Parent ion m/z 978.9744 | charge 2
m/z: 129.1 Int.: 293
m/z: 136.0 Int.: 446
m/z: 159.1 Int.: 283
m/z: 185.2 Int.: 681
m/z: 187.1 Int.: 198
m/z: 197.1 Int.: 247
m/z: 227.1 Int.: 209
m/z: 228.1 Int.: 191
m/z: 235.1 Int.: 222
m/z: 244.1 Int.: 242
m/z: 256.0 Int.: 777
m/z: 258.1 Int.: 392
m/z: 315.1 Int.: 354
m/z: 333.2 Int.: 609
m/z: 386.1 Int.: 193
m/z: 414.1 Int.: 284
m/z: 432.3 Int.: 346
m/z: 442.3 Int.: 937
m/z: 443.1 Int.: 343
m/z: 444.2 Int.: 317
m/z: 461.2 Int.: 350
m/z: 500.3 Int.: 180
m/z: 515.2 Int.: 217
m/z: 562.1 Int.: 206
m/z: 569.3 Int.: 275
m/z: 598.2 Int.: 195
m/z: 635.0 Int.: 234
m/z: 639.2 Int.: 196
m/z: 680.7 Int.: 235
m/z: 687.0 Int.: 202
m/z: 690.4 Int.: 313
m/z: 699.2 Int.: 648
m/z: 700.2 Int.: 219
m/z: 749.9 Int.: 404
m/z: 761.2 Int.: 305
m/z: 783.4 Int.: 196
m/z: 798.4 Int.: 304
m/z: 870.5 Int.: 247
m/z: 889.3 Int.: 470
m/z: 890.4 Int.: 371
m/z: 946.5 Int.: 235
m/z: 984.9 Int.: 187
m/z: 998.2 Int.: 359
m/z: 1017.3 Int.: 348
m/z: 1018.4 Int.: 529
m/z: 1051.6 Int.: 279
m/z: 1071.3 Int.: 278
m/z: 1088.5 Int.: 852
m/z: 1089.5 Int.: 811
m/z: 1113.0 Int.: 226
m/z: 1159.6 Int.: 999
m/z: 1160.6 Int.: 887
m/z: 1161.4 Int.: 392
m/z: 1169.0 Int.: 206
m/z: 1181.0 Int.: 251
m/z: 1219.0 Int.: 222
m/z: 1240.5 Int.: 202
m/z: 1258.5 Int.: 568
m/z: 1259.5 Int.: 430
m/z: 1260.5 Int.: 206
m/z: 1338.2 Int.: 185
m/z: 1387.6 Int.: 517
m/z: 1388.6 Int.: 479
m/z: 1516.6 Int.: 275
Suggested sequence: [+42.0106]-AAAWQEVAAQQAEEVSAR
P(correct): 0.99
Modifications: acetylation on the N-terminus | Theoretical neutral mass: 1955.9337 Da | Error: +0.3 ppm | Bond coverage: 13 of 17 | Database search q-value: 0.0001 | From protein: Protein LYRIC isoform X1 (mtdh.L, A0A1L8FZL5) | Position in protein: 2-19
Identified fragments: 159.1 Imm-W, 185.2 b_2, 256.0 b_3, 333.2 y_3, 414.1 a_4 or y_4-H2O, 432.3 y_4, 442.3 b_4, 443.1 b_4 13C, 500.3 y_9-H2O^2, 690.4 y_6, 699.2 b_6, 700.2 b_6 13C, 761.2 y_7, 798.4 b_7, 889.3 y_8, 1017.3 y_9, 1071.3 y_10-NH3, 1088.5 y_10, 1159.6 y_11, 1160.6 y_11 13C, 1240.5 y_12-H2O, 1258.5 y_12, 1259.5 y_12 13C, 1387.6 y_13, 1388.6 y_13 13C

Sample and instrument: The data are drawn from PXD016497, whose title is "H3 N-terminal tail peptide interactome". The sample material stems from Xenopus laevis. The sample: material: egg extract; extract: biotinylated H3.3 N-terminal tail peptide pull-down, streptavidin beads. The enzyme used for digestion was trypsin. Note that the data were acquired on Orbitrap Fusion with HCD fragmentation. Fragments were measured at unit resolution, so match them within 0.5 m/z.